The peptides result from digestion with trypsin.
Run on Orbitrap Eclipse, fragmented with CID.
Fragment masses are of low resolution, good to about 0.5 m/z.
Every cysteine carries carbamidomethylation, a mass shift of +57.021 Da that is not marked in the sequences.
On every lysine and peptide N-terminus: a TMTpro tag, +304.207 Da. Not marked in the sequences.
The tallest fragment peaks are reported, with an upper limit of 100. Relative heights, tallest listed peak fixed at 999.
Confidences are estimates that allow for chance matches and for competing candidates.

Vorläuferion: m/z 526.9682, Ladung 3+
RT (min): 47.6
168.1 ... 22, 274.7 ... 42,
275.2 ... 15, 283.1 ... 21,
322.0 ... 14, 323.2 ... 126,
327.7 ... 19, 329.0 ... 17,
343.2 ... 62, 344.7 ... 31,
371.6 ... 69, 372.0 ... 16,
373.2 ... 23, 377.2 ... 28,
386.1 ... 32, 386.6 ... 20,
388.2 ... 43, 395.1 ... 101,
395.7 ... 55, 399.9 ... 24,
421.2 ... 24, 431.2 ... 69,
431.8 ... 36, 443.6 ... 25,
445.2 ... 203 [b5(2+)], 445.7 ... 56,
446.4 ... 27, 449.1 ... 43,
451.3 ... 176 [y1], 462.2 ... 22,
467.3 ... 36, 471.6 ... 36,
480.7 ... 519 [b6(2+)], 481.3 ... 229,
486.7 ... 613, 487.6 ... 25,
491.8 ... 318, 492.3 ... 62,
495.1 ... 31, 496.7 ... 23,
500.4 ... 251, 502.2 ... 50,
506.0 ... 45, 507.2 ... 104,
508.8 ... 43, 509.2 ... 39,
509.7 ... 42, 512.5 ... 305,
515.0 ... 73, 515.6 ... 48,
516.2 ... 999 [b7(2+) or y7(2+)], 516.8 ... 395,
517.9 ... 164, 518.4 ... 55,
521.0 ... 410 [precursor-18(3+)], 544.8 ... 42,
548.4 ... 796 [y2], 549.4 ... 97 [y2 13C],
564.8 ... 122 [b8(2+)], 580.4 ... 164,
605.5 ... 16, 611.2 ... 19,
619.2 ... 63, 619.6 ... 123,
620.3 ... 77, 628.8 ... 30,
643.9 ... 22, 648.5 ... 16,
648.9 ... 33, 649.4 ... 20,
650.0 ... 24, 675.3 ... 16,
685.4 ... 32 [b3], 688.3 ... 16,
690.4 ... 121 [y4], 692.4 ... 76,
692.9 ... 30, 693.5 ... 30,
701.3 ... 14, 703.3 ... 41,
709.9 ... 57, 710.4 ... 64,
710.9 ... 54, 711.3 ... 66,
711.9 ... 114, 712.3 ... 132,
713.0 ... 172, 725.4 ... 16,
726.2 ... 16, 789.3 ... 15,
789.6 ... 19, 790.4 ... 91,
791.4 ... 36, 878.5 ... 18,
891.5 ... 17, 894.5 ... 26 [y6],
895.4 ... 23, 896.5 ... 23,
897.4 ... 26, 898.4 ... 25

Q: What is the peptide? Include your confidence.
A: QDHGFAAPK - 99%

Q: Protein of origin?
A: Putative secreted protein (KY5_0172, A0A291Q0G6), residues 534 to 542.

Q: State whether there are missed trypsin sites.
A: None were missed.